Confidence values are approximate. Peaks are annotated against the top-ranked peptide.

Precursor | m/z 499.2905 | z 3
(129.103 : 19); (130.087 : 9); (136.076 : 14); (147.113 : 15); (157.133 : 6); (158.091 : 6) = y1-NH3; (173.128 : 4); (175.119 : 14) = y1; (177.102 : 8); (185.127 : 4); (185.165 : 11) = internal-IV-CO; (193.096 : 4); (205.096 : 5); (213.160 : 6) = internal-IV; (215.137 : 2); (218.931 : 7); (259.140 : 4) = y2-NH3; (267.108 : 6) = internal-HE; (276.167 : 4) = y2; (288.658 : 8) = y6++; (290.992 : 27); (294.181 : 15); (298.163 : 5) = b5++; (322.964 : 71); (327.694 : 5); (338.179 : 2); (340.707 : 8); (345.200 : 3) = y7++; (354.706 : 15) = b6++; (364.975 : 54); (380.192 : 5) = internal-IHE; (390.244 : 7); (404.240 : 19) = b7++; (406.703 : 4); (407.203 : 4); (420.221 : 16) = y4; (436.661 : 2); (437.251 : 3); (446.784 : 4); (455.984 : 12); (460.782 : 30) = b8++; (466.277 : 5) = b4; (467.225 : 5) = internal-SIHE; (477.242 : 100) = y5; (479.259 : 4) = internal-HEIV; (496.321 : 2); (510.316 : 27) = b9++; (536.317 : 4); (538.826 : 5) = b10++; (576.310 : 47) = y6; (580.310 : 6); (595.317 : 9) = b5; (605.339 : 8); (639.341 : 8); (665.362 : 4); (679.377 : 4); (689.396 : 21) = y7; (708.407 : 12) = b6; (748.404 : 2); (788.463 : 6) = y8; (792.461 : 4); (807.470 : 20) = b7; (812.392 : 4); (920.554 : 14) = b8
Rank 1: KSIHEIVLVGGSTR (very strong, 99%)
Mods: none
Chemical formula: C65H114N20O20
Precursor mass error: -1.4 ppm
Explained intensity: 54%
Taxon: Dictyostelium discoideum
Measured neutral mass: 1494.850 Da
Residues whose order the peaks leave open: K1-H4, G11-S12

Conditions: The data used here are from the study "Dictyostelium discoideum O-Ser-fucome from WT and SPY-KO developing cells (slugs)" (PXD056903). The sample derives from Dictyostelium discoideum. The sample: strain: AX3; genotype: wild type; treatment: immunoprecipitation with anti-O-Ser-fucose antibody; extract: anti-FOS immunoprecipitate. Proteolysis was carried out with trypsin. Spectra from Q Exactive Plus, fragmentation method HCD.